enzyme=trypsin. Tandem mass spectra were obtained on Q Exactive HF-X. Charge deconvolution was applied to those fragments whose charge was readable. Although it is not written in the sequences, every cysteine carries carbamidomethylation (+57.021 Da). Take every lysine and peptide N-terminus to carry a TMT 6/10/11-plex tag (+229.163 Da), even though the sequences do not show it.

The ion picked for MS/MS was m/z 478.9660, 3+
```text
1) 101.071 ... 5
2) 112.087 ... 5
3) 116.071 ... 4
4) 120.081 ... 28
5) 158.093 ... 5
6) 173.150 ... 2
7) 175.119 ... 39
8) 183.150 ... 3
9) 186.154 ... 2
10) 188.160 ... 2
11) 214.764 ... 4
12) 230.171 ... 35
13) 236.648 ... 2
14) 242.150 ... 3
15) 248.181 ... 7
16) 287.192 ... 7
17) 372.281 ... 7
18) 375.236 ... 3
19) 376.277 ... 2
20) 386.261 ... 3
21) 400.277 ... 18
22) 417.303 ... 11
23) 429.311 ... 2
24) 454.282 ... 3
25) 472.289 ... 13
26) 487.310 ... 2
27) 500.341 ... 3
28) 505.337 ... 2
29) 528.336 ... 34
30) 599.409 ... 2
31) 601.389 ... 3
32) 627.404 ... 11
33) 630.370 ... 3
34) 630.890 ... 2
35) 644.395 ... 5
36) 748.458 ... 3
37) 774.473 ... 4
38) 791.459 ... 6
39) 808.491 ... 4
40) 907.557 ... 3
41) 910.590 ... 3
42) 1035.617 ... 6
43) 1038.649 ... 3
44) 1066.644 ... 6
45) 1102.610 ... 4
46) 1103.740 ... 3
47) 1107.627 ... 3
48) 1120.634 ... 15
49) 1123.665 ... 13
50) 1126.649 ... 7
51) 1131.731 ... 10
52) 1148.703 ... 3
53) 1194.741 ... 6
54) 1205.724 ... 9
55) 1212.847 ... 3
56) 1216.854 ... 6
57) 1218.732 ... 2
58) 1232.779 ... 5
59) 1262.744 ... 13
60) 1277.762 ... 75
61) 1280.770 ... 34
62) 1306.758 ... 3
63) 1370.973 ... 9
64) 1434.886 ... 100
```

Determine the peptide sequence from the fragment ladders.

In neutral form, the 3+ precursor at m/z 478.9660 has a mass of 1433.876 Da.

The y series is read from the C-terminus and starts from water plus a proton (19.018):
y1 175.119: +156.101 = R
y? 808.491: +633.372 = an open gap
y? 907.557: +99.066 = V
y? 1035.617: +128.060 = Q
y? 1148.703: +113.086 = L/I
MH+ minus the last y ion: 286.18 = G with the terminal +229.16

From the N-terminus, the b series, with one proton (1.007) as its origin:
b1 287.192: +286.185 = G with the terminal +229.16
b2 400.277: +113.085 = L/I
b3 528.336: +128.059 = Q
b4 627.404: +99.068 = V
b5 774.473: +147.069 = F
b6 1131.731: +357.258 = K(+229.16)
Difference between MH+ less water and the last b ion: 285.14 = a gap, perhaps E + R, or V + W

From b 1131.731, y 175.119 and the neutral mass: 129.04 = E

The peptide matched here is GLQVFKER; its mass is calculated as 1433.876 Da. The steps do not tell L from I, so the letters chosen there are not shown by the ladders.

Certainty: almost certain, 99%
Assignments: {"parent": 1434.886, "y1": 175.119, "tag ion": 230.171, "b3": 528.336, "immonium F": 120.081, "b2": 400.277, "b4": 627.404, "b6": 1131.731, "b1": 287.192, "a2": 372.281, "y4-NH3": 791.459, "y6": 1035.617, "immonium Q": 101.071, "immonium R-NH3": 112.087, "y1-NH3": 158.093, "y3-NH3": 644.395, "y4": 808.491, "b5": 774.473, "y5++": 454.282, "a6": 1103.740, "y7": 1148.703, "a3": 500.341, "y5": 907.557, "b7++": 630.890, "a4": 599.409}